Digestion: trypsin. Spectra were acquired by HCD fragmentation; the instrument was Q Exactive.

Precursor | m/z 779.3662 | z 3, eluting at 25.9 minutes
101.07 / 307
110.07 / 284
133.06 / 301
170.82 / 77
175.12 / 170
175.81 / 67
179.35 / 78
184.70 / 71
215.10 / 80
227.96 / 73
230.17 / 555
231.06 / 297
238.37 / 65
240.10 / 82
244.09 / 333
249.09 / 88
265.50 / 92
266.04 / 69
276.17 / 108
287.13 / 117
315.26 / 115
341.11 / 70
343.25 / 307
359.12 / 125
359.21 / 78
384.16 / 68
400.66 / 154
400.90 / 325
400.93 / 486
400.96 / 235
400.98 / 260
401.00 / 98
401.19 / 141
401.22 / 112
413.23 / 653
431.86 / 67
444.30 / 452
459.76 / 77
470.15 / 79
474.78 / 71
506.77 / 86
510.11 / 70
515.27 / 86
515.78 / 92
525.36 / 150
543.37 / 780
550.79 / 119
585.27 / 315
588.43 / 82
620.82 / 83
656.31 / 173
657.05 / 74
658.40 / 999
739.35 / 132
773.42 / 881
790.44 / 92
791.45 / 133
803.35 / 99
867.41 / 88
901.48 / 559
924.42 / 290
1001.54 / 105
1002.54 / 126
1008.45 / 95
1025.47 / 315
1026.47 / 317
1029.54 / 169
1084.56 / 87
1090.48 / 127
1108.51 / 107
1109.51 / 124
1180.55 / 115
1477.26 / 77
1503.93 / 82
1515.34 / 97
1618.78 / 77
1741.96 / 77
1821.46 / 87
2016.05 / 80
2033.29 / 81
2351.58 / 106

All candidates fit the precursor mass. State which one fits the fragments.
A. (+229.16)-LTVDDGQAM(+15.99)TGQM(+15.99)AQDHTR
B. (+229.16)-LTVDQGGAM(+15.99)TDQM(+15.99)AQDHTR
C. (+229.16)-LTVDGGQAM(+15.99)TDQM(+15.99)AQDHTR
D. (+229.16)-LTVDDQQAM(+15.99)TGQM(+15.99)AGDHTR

D, which is (+229.16)-LTVDDQQAM(+15.99)TGQM(+15.99)AGDHTR.

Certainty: firm, 99%
Matched peaks: [(101.07, "imm(Q)"), (110.07, "imm(H)"), (175.12, "y1"), (215.10, "int VD"), (230.17, "cleaved tag"), (231.06, "int DD"), (244.09, "int DQ"), (249.09, "int M(+15.99)T"), (276.17, "y2"), (287.13, "int TGQ"), (315.26, "a1"), (343.25, "b1"), (359.12, "int DDQ"), (413.23, "y3"), (444.30, "b2"), (525.36, "b3-H2O"), (543.37, "b3"), (585.27, "y5"), (656.31, "y6"), (658.40, "b4"), (739.35, "y7-CH4SO"), (773.42, "b5"), (803.35, "y7"), (867.41, "y8-CH4SO"), (901.48, "b6"), (1001.54, "a7"), (1002.54, "a7 M+1"), (1025.47, "y10-CH4SO"), (1026.47, "y10-CH4SO M+1"), (1029.54, "b7")]